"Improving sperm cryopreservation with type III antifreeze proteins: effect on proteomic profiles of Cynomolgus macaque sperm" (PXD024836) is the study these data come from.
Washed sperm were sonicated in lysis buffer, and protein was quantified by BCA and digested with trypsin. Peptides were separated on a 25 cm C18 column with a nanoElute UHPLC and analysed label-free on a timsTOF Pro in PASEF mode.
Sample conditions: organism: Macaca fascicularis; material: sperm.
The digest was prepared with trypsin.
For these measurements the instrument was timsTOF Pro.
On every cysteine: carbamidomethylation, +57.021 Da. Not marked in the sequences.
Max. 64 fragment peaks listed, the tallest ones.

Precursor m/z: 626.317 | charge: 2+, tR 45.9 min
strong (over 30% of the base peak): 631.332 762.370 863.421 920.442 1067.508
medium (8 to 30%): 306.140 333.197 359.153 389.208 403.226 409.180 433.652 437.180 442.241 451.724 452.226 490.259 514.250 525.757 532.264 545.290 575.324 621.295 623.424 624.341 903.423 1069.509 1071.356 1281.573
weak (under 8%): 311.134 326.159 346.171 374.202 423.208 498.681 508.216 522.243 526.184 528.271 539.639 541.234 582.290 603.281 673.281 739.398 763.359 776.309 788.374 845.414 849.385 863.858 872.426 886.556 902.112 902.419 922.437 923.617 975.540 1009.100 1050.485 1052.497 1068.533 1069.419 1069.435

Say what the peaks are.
{"y3 +EVR": 403.23, "y4 +E": 532.26, "y5 +V": 631.33, "y6 +M": 762.37, "y7 +T": 863.42, "y8 +G": 920.44, "y9 +F": 1067.51, "b4": 389.21, "b5 +T": 490.26, "b6 +M": 621.30, "y4-H2O": 514.25, "y7-H2O": 845.41, "y7-H2O++": 423.21, "y8-H2O": 902.42, "y8-NH3": 903.42, "y8-H2O++": 451.72, "y9-NH3": 1050.49, "y10-NH3++": 582.29, "b6-H2O": 603.28, "int(FGT)": 306.14, "int(FGTM)": 437.18}

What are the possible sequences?
ALFGTMVEEVR
Certainty: 99%